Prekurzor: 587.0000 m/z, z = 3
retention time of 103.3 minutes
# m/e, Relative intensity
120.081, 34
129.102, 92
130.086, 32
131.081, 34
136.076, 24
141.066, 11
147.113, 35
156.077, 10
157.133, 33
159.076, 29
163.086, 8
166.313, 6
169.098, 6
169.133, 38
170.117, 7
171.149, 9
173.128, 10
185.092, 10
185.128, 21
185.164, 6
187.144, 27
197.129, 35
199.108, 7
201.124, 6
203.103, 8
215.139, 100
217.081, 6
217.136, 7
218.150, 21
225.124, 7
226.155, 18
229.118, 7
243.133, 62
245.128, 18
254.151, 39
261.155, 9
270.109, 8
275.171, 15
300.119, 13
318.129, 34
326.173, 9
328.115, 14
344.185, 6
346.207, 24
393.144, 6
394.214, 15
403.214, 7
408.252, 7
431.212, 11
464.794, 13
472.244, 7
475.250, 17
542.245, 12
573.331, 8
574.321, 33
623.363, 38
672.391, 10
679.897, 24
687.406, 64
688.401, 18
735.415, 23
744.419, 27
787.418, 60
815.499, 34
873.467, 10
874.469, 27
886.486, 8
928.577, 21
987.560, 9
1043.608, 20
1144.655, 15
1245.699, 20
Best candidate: GTIEITTDLKLVEAGAK
Match probability: 99%
Runners-up: none close
Chemical formula: C77H135N19O27; Theoretical neutral mass: 1757.9775 Da; Explained intensity: 47%; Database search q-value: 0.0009; Order not fixed by the main ion series: G1-T2
Fragment annotation: y1-18 129.102, y7 687.406, b3-18 254.151, y1 147.113, a2 131.081, y8 815.499, internal TTD 318.129, y6 574.321, y1-17 130.086, b2 159.076, y14^2 744.419, y4 346.207, y13^2 679.897, y14-18^2 735.415, y2 218.150, y9 928.577, y12 1245.699, y10 1043.608, y5 475.250, y3 275.171, y11 1144.655, y9^2 464.794, internal TTD-18 300.119, internal ITTD 431.212, b2-18 141.066, y8^2 408.252, y2-17 201.124

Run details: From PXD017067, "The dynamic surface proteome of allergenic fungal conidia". Sample details: strain: CEA10; material: resting conidia. Digestion was done with trypsin. What were the spectra measured on? Q Exactive.